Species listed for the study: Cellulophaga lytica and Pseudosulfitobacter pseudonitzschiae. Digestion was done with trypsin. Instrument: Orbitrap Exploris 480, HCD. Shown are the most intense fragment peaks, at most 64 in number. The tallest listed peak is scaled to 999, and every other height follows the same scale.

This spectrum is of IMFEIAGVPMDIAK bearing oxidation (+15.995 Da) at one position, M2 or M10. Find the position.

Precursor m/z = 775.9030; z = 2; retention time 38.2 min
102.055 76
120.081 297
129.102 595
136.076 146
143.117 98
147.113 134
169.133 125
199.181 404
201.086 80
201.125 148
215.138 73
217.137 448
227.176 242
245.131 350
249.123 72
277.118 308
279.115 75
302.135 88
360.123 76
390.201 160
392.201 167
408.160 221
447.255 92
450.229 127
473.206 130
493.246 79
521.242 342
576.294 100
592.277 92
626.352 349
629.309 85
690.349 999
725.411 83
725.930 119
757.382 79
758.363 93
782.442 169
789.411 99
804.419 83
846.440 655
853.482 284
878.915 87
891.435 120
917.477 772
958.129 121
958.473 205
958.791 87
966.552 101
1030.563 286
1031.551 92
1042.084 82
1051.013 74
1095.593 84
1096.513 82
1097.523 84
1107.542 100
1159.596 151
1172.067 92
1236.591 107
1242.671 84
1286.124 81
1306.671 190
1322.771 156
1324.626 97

It is M10, and not M2, that fits y6 at 690.349, y8 at 846.440 and y9 at 917.477. It is on M10, making the peptide IMFEIAGVPM(+15.99)DIAK.

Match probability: 0.99
Peak identities:
102.055,E immonium
120.081,F immonium
129.102,y1-H2O
147.113,y1
201.125,y2-NH3
217.137,a2
245.131,b2
249.123,internal FE-CO
277.118,internal FE
279.115,internal MF
360.123,internal PM(+15.99)D
390.201,internal FEI
392.201,b3
408.160,internal MFE
473.206,internal PM(+15.99)DI
493.246,a4
521.242,b4
626.352,y6-CH4SO
690.349,y6
782.442,y8-CH4SO
789.411,y7
846.440,y8
853.482,y9-CH4SO
917.477,y9
1030.563,y10
1159.596,y11
1242.671,y12-CH4SO
1306.671,y12